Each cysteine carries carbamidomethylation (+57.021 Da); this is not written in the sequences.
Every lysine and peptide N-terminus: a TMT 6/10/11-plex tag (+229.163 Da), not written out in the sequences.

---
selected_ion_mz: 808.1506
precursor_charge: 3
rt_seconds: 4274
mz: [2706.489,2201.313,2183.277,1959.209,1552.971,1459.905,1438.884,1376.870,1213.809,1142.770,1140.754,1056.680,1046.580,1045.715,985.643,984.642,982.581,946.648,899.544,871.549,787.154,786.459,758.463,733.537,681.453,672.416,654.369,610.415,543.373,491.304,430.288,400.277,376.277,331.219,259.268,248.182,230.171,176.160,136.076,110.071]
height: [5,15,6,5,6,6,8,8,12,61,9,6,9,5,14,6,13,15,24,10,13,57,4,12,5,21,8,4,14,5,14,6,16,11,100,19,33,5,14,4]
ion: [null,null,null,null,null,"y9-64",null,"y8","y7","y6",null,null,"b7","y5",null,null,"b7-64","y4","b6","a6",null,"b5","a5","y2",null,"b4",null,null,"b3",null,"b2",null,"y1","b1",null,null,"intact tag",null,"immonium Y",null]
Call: TVLENIM(+15.99)YAPVNVKK, probability 99%
Mods: oxidation on M7; Chemical formula: C102[13C]12H191N22[15N]3O29S; Calculated monoisotopic mass: 2421.4274 Da; Matched intensity: 59%; Bond coverage: 13 of 14; From protein: Arginine transport ATP-binding protein ArtM (artM, P54537); Position in protein: 93-107; Protein's organism: Bacillus subtilis; Precursor neutral mass: 2421.430 Da

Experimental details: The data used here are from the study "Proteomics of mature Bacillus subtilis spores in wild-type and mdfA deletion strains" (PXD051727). The sample under study is from Bacillus subtilis PY79. Conditions of this sample: strain: PY79; material: mature spores; extract: high pH reversed-phase peptide fraction; fraction: 7. Proteolysis: trypsin. Mass spectrometer: Orbitrap Fusion.